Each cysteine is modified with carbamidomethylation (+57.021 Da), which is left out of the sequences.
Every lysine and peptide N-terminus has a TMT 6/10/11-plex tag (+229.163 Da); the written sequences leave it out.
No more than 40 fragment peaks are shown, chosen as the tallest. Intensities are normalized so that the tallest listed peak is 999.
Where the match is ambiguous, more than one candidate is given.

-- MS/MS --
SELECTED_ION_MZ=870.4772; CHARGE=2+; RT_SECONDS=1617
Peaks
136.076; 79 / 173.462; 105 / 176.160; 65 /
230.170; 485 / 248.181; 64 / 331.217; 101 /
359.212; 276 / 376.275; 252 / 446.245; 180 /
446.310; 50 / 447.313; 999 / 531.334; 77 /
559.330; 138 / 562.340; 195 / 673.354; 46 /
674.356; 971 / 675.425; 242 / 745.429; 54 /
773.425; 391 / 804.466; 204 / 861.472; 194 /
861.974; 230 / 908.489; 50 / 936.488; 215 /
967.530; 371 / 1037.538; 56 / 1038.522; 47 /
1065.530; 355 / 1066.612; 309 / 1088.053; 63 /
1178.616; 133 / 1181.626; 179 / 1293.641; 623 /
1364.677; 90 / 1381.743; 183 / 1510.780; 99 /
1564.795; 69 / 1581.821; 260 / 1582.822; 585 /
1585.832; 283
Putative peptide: ESLDVYELDAK (99%)
Formula: C72[13C]8H128N14[15N]2O26
Theoretical neutral mass: 1738.9395 Da
Explained intensity: 78%
Bond coverage: 10 of 10
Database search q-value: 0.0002
Species: Homo sapiens
Observed mass: 1738.940 Da
Residues whose order the peaks leave open: none
Peak annotations: 136.076 imm. Y; 230.170 whole tag; 331.217 a1; 359.212 b1; 376.275 y1; 446.245 b2; 447.313 y2; 531.334 a3; 559.330 b3; 562.340 y3; 674.356 b4; 675.425 y4; 745.429 a5; 773.425 b5; 804.466 y5; 861.472 precursor-H2O++; 861.974 precursor-H2O++ 13C; 908.489 a6; 936.488 b6; 967.530 y6; 1037.538 a7; 1065.530 b7; 1178.616 b8; 1181.626 y8; 1293.641 b9; 1364.677 b10; 1381.743 y10

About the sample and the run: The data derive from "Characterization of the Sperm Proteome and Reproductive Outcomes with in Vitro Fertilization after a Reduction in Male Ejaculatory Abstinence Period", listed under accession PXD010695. The sample is from Homo sapiens. The sample: material: sperm from semen; clinical group: normal. Protein cleavage by trypsin. Instrument and fragmentation method: Orbitrap Fusion, HCD.